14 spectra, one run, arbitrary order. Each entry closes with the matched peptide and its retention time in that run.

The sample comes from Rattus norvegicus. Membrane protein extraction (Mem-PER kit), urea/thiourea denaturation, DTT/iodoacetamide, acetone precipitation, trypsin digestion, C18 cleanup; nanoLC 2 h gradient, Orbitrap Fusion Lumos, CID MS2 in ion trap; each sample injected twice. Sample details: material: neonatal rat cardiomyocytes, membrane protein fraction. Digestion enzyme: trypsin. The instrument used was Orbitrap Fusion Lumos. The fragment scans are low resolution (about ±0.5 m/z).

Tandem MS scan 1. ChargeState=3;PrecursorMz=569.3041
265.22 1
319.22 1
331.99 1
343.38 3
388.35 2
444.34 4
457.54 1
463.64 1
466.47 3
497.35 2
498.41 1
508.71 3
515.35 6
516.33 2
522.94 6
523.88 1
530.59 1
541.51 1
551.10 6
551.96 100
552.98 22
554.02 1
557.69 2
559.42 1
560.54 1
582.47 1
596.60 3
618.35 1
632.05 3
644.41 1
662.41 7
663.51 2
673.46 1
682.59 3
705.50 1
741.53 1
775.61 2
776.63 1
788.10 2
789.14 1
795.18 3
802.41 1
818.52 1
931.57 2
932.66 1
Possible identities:
#1 MGKLEGWELFATPKV, 99%
What each peak is:
343.38 → y3
388.35 → y7²⁺
444.34 → y4
466.47 → b8²⁺
497.35 → y5-H2O
515.35 → y5
516.33 → y5 M+1
522.94 → b9²⁺
596.60 → b10²⁺
632.05 → b11²⁺
662.41 → y6
663.51 → y6 M+1
682.59 → b12²⁺
775.61 → y7
776.63 → y7 M+1
795.18 → b14²⁺
Retention time: 70.7 min

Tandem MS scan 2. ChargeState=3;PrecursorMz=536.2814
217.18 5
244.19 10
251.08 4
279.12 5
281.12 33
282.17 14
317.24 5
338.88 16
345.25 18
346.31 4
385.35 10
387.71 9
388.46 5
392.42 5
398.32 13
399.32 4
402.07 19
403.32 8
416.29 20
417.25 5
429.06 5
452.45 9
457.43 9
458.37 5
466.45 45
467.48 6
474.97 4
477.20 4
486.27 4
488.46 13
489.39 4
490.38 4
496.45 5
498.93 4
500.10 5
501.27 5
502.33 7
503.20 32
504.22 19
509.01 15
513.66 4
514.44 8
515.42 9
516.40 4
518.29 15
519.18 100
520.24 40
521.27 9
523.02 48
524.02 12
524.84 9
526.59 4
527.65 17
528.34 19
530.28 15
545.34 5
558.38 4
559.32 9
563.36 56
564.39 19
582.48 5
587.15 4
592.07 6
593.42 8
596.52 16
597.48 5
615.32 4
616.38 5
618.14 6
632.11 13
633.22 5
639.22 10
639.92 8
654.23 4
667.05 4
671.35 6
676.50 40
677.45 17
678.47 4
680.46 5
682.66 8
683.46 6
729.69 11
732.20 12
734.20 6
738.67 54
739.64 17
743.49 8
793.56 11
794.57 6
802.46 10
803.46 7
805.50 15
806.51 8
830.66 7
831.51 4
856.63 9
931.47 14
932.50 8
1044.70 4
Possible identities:
#1 MGKLEGWELFATPK, 99%
What each peak is:
244.19 → y2
317.24 → b3
338.88 → y6²⁺
345.25 → y3
398.32 → y4-H2O
402.07 → b7²⁺
416.29 → y4
417.25 → y4 M+1
457.43 → b8-H2O²⁺
466.45 → b8²⁺
496.45 → y8²⁺
523.02 → b9²⁺
530.28 → precursor-H2O³⁺
545.34 → y5-H2O
559.32 → b5
563.36 → y5
564.39 → y5 M+1
596.52 → b10²⁺
616.38 → b6
632.11 → b11²⁺
676.50 → y6
677.45 → y6 M+1
738.67 → y13²⁺
802.46 → b7
805.50 → y7
806.51 → y7 M+1
931.47 → b8
932.50 → b8 M+1
1044.70 → b9
Retention time: 63.6 min

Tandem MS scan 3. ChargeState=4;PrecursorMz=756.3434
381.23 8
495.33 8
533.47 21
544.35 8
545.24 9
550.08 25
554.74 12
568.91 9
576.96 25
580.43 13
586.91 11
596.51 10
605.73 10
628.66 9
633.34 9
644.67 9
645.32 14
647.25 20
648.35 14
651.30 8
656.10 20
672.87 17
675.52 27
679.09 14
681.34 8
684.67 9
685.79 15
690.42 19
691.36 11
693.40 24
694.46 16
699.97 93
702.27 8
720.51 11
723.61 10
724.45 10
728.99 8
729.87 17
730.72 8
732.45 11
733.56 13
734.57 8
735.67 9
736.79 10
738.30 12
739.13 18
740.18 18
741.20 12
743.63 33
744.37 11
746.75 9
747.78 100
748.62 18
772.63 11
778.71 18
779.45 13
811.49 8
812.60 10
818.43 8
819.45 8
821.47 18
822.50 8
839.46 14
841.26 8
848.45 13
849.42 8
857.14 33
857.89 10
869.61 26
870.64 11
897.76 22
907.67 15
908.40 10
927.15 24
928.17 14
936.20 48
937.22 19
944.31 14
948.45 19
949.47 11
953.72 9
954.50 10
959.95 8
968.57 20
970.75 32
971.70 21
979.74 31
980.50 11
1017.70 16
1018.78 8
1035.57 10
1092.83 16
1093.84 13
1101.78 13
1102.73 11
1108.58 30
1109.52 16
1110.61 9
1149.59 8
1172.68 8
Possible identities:
#1 RFEFIQDESGTGDKEFM[+15.9949]GNQDNNSLK, 99%
What each peak is:
533.47 → b8²⁺
576.96 → b9²⁺
580.43 → b4
690.42 → y6
691.36 → y6 M+1
693.40 → b5
818.43 → y7
821.47 → b6
822.50 → b6 M+1
857.14 → y15²⁺
907.67 → y16²⁺
936.20 → y17²⁺
979.74 → y18²⁺
1017.70 → b17²⁺
1101.78 → y20²⁺
Retention time: 43.0 min

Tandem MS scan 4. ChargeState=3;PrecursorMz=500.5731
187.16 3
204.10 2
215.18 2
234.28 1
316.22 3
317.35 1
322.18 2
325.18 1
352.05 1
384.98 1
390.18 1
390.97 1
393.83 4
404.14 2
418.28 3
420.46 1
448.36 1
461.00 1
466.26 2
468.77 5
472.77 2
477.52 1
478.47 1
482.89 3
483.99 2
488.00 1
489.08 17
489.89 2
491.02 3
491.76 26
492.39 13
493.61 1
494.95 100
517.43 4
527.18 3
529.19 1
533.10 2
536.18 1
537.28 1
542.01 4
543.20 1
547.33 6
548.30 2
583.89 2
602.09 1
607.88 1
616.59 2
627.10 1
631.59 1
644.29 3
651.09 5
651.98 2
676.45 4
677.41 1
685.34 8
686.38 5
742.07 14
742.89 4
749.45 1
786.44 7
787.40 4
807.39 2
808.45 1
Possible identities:
#1 QASMKDYEETIGK, 99%
What each peak is:
187.16 → y2-NH3
494.95 → precursor-H2O³⁺
547.33 → y5
548.30 → y5 M+1
651.09 → y11²⁺
676.45 → y6
677.41 → y6 M+1
Retention time: 26.0 min

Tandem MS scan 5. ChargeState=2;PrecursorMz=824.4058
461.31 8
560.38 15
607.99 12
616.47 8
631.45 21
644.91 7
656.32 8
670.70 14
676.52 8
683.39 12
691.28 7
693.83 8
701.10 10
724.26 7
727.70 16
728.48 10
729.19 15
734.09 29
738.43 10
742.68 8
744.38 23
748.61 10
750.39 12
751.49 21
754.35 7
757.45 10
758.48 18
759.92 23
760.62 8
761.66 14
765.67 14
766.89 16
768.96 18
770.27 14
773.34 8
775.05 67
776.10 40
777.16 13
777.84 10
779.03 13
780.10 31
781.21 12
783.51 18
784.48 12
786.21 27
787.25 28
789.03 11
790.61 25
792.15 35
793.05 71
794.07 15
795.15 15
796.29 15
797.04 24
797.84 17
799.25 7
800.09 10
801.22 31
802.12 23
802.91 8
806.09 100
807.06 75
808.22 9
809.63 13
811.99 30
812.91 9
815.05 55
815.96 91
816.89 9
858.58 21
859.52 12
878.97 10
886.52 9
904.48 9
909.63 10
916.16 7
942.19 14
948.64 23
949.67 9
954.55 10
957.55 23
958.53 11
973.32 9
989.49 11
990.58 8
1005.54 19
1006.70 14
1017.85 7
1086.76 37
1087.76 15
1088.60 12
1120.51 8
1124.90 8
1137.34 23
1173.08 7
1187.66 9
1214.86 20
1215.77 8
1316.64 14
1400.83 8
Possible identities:
#1 C[+57.0215]SGEKEVNLAVENAK, 99%
What each peak is:
461.31 → y4
560.38 → y5
607.99 → y11²⁺
631.45 → y6
691.28 → b6
701.10 → y13²⁺
744.38 → y7
773.34 → b7-NH3
790.61 → b7
815.05 → precursor-H2O²⁺
858.58 → y8
859.52 → y8 M+1
886.52 → b8-H2O
904.48 → b8
957.55 → y9
958.53 → y9 M+1
1086.76 → y10
1087.76 → y10 M+1
1187.66 → b11
1214.86 → y11
1215.77 → y11 M+1
1316.64 → b12
1400.83 → y13
Retention time: 20.3 min

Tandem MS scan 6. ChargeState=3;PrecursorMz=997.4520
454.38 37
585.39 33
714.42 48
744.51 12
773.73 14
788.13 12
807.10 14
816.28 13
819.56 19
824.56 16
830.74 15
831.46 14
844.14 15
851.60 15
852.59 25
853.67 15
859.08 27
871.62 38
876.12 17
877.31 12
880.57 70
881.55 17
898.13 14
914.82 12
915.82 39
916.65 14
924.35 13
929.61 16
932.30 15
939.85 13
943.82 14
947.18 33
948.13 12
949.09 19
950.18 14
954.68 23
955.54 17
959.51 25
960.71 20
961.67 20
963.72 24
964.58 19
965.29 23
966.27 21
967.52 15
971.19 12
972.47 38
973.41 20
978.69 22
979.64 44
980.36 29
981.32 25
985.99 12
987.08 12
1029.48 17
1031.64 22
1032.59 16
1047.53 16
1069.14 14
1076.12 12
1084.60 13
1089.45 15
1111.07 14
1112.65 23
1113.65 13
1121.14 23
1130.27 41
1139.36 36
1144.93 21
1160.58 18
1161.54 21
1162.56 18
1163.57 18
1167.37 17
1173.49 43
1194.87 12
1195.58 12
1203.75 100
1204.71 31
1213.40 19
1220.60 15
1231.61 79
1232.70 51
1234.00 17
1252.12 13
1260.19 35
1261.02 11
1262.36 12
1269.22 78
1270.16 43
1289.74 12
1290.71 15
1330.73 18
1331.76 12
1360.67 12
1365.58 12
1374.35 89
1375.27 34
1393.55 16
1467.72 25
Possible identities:
#1 AREEEEDSTIEAGDQVSDDTVEMPLPK, 99%
What each peak is:
454.38 → y4
585.39 → y5
714.42 → y6
851.60 → y16²⁺
871.62 → b16-H2O²⁺
880.57 → b16²⁺
915.82 → y17²⁺
972.47 → y18²⁺
1029.48 → y9 or b9-H2O
1047.53 → b9
1089.45 → b20²⁺
1139.36 → b21²⁺
1160.58 → b10
1203.75 → b22²⁺
1231.61 → y11
1232.70 → y11 M+1
1260.19 → b23-H2O²⁺
1269.22 → b23²⁺
1330.73 → y12
1331.76 → y12 M+1
1360.67 → b12
1374.35 → b25²⁺
Retention time: 55.2 min

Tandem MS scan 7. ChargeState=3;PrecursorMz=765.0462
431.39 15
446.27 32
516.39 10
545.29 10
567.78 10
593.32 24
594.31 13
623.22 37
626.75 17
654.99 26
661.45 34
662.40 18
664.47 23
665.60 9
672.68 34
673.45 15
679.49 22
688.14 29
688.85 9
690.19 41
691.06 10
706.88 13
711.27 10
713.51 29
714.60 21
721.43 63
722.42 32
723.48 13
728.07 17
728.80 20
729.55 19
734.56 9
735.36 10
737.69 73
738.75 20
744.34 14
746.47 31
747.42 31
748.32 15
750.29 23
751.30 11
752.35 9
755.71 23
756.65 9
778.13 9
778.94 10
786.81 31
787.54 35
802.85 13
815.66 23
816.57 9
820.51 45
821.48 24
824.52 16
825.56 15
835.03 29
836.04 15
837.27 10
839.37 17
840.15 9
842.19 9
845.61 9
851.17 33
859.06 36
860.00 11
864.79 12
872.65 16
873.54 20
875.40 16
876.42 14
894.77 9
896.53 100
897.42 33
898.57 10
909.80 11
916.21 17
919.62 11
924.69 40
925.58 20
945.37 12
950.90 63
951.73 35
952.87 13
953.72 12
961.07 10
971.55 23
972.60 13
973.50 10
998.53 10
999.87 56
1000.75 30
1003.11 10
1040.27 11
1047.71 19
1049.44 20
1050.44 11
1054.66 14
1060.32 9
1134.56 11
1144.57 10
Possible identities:
#1 GATDVDRNGYPDLVVGAFGVDR, 99%
What each peak is:
446.27 → y4
593.32 → y5
623.22 → y12²⁺
664.47 → y6
665.60 → y6 M+1
688.14 → b13²⁺
721.43 → y7
722.42 → y7 M+1
737.69 → b14²⁺
746.47 → y21³⁺
786.81 → b15²⁺
815.66 → b16²⁺
820.51 → y8
821.48 → y8 M+1
851.17 → b17²⁺
919.62 → y9
924.69 → b18²⁺
1049.44 → b10
1050.44 → b10 M+1
1060.32 → b21²⁺
Retention time: 68.8 min

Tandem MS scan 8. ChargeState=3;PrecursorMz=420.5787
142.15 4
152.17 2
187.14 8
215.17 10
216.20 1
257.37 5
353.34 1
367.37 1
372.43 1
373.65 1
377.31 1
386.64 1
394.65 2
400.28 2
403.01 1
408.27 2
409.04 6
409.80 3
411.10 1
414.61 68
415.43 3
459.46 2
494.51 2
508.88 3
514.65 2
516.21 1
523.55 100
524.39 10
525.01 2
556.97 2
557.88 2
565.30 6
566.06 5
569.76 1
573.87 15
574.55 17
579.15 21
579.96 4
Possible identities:
#1 KQSDDILTVLK, 95%
What each peak is:
257.37 → b2
414.61 → precursor-H2O³⁺
573.87 → y5
574.55 → b5
Retention time: 11.9 min

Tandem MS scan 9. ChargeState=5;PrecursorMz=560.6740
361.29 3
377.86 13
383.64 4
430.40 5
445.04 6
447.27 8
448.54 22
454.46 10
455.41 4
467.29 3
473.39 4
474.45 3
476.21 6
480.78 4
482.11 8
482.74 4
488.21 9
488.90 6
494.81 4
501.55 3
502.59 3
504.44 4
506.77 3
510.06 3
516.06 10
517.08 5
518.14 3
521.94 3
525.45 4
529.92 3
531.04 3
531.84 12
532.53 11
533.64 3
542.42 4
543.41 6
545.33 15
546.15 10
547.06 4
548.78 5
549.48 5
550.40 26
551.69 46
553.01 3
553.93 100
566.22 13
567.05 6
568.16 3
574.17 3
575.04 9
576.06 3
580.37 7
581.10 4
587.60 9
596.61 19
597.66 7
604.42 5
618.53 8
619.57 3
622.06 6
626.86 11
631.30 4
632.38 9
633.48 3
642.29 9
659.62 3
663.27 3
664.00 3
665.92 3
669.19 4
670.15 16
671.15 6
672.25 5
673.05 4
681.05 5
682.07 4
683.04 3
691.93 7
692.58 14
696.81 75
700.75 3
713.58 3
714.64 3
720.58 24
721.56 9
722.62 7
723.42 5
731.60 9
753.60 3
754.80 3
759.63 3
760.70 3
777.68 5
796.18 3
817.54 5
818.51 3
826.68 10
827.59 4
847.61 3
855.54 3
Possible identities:
#1 QFEHLNHQNPDTFESKDLDMLIK, 99%
What each peak is:
488.21 → b12³⁺ or y8²⁺
531.84 → y9²⁺
551.69 → y14³⁺
575.04 → b9²⁺
596.61 → y10²⁺
670.15 → y11²⁺
720.58 → y12²⁺
731.60 → b12²⁺
826.68 → y14²⁺
Retention time: 50.6 min

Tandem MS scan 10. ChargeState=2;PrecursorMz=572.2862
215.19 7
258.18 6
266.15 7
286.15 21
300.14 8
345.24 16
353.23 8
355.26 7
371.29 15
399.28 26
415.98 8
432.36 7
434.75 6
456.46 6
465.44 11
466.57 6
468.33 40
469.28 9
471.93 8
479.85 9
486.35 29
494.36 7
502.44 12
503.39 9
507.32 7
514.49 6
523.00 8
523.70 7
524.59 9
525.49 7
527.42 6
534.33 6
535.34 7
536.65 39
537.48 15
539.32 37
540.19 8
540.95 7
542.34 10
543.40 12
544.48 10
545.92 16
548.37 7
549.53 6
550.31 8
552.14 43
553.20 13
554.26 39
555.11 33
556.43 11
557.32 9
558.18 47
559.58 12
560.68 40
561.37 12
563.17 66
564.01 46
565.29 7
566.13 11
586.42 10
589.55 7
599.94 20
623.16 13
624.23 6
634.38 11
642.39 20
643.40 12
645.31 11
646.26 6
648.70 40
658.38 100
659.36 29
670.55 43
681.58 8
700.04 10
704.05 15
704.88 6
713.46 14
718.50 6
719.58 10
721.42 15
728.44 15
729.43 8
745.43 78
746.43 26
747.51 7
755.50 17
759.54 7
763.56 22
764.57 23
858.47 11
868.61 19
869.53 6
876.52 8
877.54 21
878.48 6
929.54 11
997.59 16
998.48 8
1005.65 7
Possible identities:
#1 VDALSPEGEAR, 99%
What each peak is:
215.19 → b2
258.18 → a3
286.15 → b3
371.29 → a4
399.28 → b4
432.36 → y4
465.44 → y9²⁺
468.33 → b5-H2O
469.28 → b5-H2O M+1
486.35 → b5
523.00 → y10²⁺
561.37 → y5
563.17 → precursor-H2O²⁺
565.29 → b6-H2O
658.38 → y6
659.36 → y6 M+1
745.43 → y7
746.43 → y7 M+1
858.47 → y8
929.54 → y9
Retention time: 22.2 min

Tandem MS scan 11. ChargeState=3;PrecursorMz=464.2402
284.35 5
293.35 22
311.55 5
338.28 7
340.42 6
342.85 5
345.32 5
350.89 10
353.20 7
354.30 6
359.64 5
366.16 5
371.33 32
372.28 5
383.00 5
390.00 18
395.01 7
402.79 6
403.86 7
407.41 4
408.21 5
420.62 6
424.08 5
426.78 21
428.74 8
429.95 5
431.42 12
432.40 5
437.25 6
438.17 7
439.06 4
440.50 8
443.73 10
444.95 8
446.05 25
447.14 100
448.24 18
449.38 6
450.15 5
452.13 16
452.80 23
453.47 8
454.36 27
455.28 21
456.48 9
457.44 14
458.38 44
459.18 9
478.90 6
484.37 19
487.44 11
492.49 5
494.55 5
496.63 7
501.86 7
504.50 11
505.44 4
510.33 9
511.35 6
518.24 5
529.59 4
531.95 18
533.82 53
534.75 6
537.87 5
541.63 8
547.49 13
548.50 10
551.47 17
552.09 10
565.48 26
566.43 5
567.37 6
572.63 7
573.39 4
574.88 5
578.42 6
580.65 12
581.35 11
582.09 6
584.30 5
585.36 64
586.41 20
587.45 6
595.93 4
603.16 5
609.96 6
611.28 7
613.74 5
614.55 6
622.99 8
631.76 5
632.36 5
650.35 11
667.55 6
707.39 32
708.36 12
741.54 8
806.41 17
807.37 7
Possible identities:
#1 NRESYGVTLSHK, 99%
What each peak is:
293.35 → y5²⁺
371.33 → y3 or y7²⁺
452.80 → y8²⁺
454.36 → b8²⁺
458.38 → precursor-H2O³⁺
484.37 → y4
487.44 → b4 or y9-H2O²⁺
585.36 → y5
586.41 → y5 M+1
622.99 → b11²⁺
650.35 → b5
707.39 → b6
708.36 → b6 M+1
741.54 → y7
806.41 → b7
807.37 → b7 M+1
Retention time: 11.5 min

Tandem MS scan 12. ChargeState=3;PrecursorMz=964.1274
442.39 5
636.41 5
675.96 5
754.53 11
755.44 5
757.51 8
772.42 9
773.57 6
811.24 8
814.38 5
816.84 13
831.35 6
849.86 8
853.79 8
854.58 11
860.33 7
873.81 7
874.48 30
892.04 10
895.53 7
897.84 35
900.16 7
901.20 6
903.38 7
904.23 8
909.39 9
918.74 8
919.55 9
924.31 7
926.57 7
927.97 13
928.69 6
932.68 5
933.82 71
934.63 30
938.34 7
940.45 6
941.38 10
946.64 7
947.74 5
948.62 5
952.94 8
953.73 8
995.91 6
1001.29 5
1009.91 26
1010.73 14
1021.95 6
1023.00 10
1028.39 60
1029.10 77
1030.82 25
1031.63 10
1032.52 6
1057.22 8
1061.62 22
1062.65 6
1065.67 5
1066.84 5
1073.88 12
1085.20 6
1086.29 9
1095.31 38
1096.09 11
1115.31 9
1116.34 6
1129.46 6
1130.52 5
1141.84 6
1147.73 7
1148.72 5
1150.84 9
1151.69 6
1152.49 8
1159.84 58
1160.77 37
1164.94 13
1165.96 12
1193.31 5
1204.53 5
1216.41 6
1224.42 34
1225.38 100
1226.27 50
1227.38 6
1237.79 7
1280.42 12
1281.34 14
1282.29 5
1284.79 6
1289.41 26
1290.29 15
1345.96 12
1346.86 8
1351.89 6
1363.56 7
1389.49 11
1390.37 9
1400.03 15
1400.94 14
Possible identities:
#1 ISLQMEEFNTAIYSNDDLLSSKEDK, 99%
What each peak is:
442.39 → b4
675.96 → y12²⁺
757.51 → y13²⁺
831.35 → b7
849.86 → y15²⁺
897.84 → y23³⁺
900.16 → y16²⁺
919.55 → y8
1030.82 → y18²⁺
1095.31 → y19²⁺
1159.84 → y20²⁺
1225.38 → y21²⁺
1289.41 → y22²⁺
1345.96 → y23²⁺
1389.49 → y24²⁺
Retention time: 75.7 min

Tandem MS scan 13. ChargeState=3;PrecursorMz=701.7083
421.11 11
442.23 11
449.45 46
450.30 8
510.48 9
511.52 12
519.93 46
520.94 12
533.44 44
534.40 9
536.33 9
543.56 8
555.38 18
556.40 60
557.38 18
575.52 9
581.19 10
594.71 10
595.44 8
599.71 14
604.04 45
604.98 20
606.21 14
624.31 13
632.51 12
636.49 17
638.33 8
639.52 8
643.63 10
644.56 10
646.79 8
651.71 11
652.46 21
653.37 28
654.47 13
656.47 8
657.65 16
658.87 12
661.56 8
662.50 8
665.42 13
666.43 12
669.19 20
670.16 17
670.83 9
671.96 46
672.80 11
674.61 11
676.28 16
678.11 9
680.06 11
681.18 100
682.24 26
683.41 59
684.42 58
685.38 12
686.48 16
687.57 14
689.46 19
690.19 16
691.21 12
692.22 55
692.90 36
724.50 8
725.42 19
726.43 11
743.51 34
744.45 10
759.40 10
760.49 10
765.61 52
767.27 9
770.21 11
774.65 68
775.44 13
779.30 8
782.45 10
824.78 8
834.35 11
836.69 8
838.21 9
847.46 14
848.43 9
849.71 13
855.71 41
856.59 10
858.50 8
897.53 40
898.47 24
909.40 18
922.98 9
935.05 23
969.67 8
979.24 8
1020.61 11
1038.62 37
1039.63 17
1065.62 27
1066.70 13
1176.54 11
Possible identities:
#1 KREEVTPPTPAPEDPAQLK, 99%
What each peak is:
449.45 → y8²⁺
519.93 → b9²⁺
533.44 → y10²⁺
556.40 → y5
557.38 → y5 M+1
604.04 → b11²⁺
632.51 → y12²⁺
652.46 → b12²⁺
681.18 → y13²⁺
725.42 → b6-H2O
743.51 → b6
744.45 → b6 M+1
765.61 → b14-H2O²⁺
774.65 → b14²⁺
782.45 → y7-H2O
836.69 → y16-H2O²⁺
858.50 → b16²⁺
897.53 → y8
898.47 → y8 M+1
1038.62 → b9
1039.63 → b9 M+1
1065.62 → y10
1066.70 → y10 M+1
Retention time: 26.2 min

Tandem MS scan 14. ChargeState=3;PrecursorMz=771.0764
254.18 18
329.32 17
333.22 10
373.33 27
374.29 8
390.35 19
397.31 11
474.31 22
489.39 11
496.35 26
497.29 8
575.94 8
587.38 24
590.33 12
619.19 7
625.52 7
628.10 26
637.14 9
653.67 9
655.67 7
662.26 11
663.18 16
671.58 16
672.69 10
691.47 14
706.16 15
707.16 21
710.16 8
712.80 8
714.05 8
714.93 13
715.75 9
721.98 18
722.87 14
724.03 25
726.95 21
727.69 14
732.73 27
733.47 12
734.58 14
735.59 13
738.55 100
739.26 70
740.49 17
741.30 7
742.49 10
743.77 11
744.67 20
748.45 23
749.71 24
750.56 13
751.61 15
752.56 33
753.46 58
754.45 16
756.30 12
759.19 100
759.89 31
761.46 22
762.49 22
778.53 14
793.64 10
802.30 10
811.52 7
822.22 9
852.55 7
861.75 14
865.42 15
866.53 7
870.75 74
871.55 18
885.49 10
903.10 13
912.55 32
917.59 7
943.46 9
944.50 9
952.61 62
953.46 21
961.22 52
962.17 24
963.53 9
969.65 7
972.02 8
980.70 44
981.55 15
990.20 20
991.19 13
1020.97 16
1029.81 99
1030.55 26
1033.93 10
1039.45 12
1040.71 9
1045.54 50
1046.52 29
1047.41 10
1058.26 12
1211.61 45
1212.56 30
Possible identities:
#1 PVTVTRTTITTTSSSSTTVGSAR, 99%
What each peak is:
333.22 → y3
390.35 → y4
397.31 → b4
489.39 → y5
590.33 → y6
637.14 → b12²⁺
691.47 → y7
724.03 → b14²⁺
778.53 → y8
852.55 → b17-H2O²⁺
861.75 → b17²⁺
865.42 → y9
866.53 → y9 M+1
952.61 → y10
953.46 → y10 M+1
961.22 → b19²⁺
969.65 → b9
990.20 → b20²⁺
1039.45 → y11
1058.26 → y21²⁺
Retention time: 25.2 min